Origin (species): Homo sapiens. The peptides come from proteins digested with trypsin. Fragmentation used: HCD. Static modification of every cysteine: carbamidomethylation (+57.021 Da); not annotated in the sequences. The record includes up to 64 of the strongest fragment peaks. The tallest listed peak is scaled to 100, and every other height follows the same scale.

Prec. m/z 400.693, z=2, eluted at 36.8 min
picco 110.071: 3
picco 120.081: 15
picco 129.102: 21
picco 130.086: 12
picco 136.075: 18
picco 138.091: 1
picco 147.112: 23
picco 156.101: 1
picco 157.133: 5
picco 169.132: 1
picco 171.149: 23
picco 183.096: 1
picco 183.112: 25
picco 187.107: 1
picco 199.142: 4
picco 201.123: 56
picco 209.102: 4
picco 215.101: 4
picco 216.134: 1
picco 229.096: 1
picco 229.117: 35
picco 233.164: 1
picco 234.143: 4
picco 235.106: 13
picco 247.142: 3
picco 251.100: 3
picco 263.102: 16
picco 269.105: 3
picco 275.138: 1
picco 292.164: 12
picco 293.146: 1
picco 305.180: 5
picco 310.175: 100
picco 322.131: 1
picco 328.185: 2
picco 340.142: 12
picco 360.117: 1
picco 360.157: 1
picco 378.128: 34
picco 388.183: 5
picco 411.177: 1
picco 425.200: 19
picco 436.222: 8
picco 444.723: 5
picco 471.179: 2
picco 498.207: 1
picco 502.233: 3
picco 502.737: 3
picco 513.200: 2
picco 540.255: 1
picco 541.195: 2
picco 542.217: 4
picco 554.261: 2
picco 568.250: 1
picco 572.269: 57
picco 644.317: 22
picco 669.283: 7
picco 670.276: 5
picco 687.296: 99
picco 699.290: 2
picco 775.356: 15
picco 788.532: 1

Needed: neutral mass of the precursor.
Neutral mass = 2 × (m/z − 1.00728) = 799.371 Da.

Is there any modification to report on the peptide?
No, there is none to report.

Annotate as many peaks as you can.
y1 (147.11), y2 (310.18), y3 (425.20), y4 (572.27), y5 (687.30), b2 (229.12), y1-H2O (129.10), y1-NH3 (130.09), y2-H2O (292.16), y2-NH3 (293.15), y4-H2O (554.26), y5-H2O (669.28), y5-NH3 (670.28), a2 (201.12), int. DF-CO (235.11), int. DF (263.10), int. DFD (378.13), int. DFDY (541.20), imm. F (120.08), imm. Y (136.08)

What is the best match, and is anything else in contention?
LDFDYK (very strong)

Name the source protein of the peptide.
Endophilin-A2 (SH3GL1, Q99961), residues 166 to 171 (shared; other genes: 1).